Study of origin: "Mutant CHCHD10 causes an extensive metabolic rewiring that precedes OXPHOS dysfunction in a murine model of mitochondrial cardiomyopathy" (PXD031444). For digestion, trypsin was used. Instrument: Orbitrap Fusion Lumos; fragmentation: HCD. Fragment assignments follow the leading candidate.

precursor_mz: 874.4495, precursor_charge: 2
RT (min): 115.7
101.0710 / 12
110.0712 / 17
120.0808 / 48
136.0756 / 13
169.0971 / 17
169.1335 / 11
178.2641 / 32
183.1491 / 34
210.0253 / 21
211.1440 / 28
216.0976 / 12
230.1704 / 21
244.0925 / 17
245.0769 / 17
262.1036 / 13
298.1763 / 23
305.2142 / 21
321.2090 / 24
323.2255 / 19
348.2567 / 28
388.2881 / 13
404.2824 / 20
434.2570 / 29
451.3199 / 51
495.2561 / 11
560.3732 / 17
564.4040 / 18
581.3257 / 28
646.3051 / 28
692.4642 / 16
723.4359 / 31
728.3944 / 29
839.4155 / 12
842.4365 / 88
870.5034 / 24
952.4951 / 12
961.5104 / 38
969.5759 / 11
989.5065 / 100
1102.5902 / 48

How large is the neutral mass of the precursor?
Using (m/z − 1.00728) × 2, the mass is 1746.884 Da.

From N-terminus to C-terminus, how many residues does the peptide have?
Length: 12 residues.

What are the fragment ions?
101.0710,immonium Q
120.0808,immonium F
183.1491,int LP-CO
211.1440,int LP
216.0976,int SQ
244.0925,y2-H2O+
245.0769,y2-NH3+
262.1036,y2+
298.1763,int PLS
305.2142,whole tag
434.2570,b1+
581.3257,b2+
646.3051,y6+
728.3944,b3+
842.4365,b4+
961.5104,a5+
989.5065,b5+
1102.5902,b6+

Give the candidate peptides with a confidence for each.
(tmtpro)-EFFNFLPLSSQD - almost certain, 99%